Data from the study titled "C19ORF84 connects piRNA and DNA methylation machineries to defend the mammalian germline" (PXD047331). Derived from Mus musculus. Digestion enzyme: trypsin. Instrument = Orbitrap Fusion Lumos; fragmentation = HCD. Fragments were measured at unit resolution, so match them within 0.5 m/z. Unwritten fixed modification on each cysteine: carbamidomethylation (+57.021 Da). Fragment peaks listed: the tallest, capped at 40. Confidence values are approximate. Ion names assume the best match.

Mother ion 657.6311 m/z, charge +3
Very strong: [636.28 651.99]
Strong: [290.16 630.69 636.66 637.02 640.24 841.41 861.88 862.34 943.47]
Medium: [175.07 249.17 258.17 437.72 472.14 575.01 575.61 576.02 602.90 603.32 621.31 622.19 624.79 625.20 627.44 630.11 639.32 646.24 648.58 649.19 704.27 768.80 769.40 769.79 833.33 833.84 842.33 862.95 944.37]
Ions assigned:
175.07	y1+
290.16	y2+
437.72	y7++
640.24	y10++
704.27	y11++
768.80	y12++
833.33	y13++
862.34	y14++
249.17	b2+
841.41	b14++
651.99	p-H2O+++
Potential peptides:
* M[+15.9949]TGEEKEFEAIERDDR (99%)
PTMs: oxidation on M1
Elemental formula: C80H127N23O33S
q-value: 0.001
Taxon: Mus musculus
Residues whose order the peaks leave open: M1-T2, E7-E9, A10-D14